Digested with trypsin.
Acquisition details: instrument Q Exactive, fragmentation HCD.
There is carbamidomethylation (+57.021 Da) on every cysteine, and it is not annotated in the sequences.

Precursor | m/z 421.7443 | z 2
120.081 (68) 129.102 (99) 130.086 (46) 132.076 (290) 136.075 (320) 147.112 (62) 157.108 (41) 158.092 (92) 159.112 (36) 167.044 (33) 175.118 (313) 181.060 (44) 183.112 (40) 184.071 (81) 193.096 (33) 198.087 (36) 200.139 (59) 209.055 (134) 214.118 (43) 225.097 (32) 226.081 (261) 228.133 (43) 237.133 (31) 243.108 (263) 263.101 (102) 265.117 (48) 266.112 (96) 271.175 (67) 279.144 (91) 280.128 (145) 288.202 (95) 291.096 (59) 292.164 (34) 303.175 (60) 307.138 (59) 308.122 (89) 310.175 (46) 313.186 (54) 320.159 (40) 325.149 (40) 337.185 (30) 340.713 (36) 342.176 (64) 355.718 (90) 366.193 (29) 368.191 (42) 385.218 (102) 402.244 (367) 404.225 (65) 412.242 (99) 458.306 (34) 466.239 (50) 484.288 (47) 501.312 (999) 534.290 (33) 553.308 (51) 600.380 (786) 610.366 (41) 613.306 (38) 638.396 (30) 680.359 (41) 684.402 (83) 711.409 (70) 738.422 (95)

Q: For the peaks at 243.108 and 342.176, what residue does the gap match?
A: It works out to 99.068, which fits valine (V) (residue mass 99.068).

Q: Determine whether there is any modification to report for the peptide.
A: The answer is no.

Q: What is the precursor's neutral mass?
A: The calculation (m/z − 1.00728) × 2 returns 841.474 Da.

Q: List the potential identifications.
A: NQVVNLR
Assignment confidence: 99%

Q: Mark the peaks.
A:
501.312: y4
600.380: y5
402.244: y3
175.118: y1
243.108: b2
226.081: b2-NH3
385.218: y3-NH3
288.202: y2
158.092: y1-NH3
711.409: y6-NH3
271.175: y2-NH3
342.176: b3
200.139: int(QV-CO)
313.186: int(VVN)
484.288: y4-NH3
214.118: int(VN)
228.133: int(QV)
157.108: y1-H2O
325.149: b3-NH3
225.097: b2-H2O

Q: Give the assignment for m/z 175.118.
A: mz=175.118; ion=y1; description=the last residue (R), charge 1+